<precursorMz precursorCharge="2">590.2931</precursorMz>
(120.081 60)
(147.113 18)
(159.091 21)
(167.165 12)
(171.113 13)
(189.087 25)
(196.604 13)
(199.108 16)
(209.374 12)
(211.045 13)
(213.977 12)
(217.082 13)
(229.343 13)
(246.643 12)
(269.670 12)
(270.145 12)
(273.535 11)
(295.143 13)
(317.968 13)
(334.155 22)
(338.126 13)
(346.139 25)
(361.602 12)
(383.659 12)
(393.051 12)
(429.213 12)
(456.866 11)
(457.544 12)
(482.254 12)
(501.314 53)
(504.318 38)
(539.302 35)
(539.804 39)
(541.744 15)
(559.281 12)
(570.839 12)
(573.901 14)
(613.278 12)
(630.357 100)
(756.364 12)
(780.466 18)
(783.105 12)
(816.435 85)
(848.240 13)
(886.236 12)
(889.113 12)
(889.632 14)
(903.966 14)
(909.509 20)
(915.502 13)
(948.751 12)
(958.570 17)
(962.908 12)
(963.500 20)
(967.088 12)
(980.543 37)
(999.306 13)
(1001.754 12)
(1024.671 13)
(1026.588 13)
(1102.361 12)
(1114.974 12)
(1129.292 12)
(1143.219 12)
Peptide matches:
1. DTFWEIVNR - very strong, 99%
Theoretical neutral mass: 1178.5720 Da
Explained intensity: 35%
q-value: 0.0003
Precursor neutral mass: 1178.572 Da
Fragment assignments:
F immonium	120.081
W immonium	159.091
a2	189.087
b2	217.082
b3-H2O	346.139
internal WEI	429.213
y7^2	482.254
y4	501.314
y5	630.357
y6	816.435
y7	963.500

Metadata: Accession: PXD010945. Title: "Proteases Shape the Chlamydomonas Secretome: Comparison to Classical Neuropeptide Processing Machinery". Species: Chlamydomonas reinhardtii. Sample conditions: material: soluble secretome of mating gametes; extract: SDS-PAGE gel slice, tryptic digest. The protease here was trypsin. Note that the instrument was Orbitrap Fusion.